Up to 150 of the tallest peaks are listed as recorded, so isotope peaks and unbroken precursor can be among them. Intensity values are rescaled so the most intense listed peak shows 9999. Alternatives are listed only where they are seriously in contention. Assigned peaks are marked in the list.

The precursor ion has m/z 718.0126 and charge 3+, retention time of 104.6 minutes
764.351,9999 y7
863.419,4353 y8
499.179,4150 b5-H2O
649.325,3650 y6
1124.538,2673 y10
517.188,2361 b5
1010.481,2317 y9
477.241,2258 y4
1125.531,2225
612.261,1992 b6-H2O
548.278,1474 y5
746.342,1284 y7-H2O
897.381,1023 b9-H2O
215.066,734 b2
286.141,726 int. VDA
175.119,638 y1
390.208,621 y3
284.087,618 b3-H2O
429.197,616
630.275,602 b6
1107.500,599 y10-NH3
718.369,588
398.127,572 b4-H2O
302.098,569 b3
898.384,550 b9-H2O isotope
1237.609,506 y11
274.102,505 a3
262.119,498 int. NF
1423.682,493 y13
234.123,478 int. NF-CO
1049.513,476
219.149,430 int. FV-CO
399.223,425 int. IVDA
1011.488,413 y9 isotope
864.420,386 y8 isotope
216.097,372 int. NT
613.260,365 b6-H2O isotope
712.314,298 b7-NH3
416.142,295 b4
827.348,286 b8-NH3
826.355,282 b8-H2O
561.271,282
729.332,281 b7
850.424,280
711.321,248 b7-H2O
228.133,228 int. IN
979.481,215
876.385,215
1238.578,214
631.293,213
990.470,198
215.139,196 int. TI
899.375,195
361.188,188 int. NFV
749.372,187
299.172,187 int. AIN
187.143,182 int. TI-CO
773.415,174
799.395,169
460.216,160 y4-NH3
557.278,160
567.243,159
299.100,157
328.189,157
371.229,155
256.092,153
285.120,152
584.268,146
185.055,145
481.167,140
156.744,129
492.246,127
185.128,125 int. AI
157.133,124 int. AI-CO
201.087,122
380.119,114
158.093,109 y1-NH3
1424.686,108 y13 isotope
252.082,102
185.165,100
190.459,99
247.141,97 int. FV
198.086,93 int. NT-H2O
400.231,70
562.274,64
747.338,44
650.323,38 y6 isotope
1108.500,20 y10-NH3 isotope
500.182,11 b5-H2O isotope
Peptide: (ac)-GDSNTIVDAINFVDTASSQR [0.99]
Modifications: acetylation on the N-terminus | Molecular formula: C89H142N26O36 | Theoretical neutral mass: 2151.0080 Da | Mass error: +3.7 ppm | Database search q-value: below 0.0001 | Organism: Sordaria macrospora | Order not fixed by the main ion series: G1-D2, D8-A9, S18-Q19

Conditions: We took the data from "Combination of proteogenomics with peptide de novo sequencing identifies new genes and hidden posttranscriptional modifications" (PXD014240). Sample: Sordaria macrospora. The sample: strain: R19027 (wild type); genotype: wild type; genome: PRJNA391581; material: mycelium; time: 7 days; medium: BMM liquid medium; method: trypsin digestion, pH 8. Protein cleavage by trypsin.